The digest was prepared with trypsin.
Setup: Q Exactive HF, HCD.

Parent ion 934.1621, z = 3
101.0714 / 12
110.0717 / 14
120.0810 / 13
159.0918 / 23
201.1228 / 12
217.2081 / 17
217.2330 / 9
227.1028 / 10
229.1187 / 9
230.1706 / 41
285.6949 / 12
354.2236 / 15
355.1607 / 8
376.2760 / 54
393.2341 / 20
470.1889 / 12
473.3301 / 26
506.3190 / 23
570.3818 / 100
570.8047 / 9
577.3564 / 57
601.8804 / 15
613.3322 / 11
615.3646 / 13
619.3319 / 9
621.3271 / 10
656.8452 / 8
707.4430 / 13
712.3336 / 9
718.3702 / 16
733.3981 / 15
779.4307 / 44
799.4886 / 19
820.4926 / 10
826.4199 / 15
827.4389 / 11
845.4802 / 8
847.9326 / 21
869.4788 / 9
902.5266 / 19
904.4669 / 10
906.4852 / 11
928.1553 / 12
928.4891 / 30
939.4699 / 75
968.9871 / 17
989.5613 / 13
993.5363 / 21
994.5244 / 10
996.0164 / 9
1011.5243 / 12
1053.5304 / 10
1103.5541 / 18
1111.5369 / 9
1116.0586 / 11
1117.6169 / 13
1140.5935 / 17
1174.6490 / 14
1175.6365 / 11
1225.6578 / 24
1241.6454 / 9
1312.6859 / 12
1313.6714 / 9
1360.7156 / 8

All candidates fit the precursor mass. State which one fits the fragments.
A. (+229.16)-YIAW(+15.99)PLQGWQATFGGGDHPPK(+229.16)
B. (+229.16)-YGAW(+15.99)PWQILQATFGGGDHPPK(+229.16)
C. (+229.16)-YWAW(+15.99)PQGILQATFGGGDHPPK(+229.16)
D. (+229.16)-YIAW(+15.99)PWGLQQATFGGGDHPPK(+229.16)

Best fit: A
Count of matched b and y ions: 23 for A, 16 for B, 16 for C and 20 for D.

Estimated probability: 0.90
What each peak is: {"101.0714": "immonium Q", "110.0717": "immonium H", "120.0810": "immonium F", "159.0918": "immonium W", "230.1706": "whole tag", "285.6949": "y3 2+", "354.2236": "y4 2+", "376.2760": "y1", "393.2341": "b1", "473.3301": "y2", "506.3190": "b2", "570.3818": "y3", "570.8047": "y9 2+", "577.3564": "b3", "621.3271": "y10 2+", "656.8452": "y11 2+", "707.4430": "y4", "779.4307": "b4", "928.1553": "p-H2O 3+", "928.4891": "p-NH3 3+", "989.5613": "b6", "993.5363": "y8", "1011.5243": "y17 2+", "1103.5541": "y18-H2O 2+", "1116.0586": "b18 2+", "1117.6169": "b7", "1140.5935": "y9", "1174.6490": "b8", "1241.6454": "y10", "1312.6859": "y11", "1360.7156": "b9"}